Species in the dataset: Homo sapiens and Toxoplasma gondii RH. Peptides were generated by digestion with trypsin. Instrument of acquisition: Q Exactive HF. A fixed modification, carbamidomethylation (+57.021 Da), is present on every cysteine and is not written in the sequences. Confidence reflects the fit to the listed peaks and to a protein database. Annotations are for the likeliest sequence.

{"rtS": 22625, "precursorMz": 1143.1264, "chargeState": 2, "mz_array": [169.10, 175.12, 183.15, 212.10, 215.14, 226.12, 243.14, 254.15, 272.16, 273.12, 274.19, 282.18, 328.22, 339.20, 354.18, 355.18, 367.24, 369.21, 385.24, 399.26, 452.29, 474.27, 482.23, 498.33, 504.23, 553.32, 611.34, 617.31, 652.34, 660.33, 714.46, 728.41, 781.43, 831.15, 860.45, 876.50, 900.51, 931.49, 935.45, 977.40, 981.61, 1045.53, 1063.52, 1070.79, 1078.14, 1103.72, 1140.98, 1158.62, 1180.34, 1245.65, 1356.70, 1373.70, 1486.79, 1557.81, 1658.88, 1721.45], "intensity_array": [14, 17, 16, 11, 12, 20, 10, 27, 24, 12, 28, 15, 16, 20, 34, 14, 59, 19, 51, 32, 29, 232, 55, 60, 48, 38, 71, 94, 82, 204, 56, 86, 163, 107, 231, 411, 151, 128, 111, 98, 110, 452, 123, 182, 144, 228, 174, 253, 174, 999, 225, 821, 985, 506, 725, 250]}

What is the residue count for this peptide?
Number of residues: 22.

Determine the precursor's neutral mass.
Subtract 1.00728 from the m/z and multiply the result by 2: 2284.238 Da.

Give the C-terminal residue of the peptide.
R = arginine.

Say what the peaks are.
y1 at 175.12, y2 at 274.19, y4 at 474.27, y6 at 660.33, y8 at 860.45, y9 at 931.49, y10 at 1045.53, y11 at 1158.62, y12 at 1245.65, y13 at 1373.70, y14 at 1486.79, y15 at 1557.81, y16 at 1658.88, b3 at 272.16, b4 at 385.24, b5 at 498.33, b7 at 728.41, y13-NH3 at 1356.70, b3-H2O at 254.15, b4-H2O at 367.24, b8-H2O at 781.43, internal TL at 215.14, internal LE at 243.14, internal NAS at 273.12, internal TLL at 328.22

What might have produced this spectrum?
AVTLLETALQSLNASIADAEVR
Posterior probability: 99%
Also possible: none

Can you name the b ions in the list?
b3, b4, b5 and b7.

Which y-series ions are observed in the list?
y1, y2, y4, y6, y8, y9, y10, y11, y12, y13, y14, y15 and y16.

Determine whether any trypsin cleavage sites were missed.
Missed cleavages: none.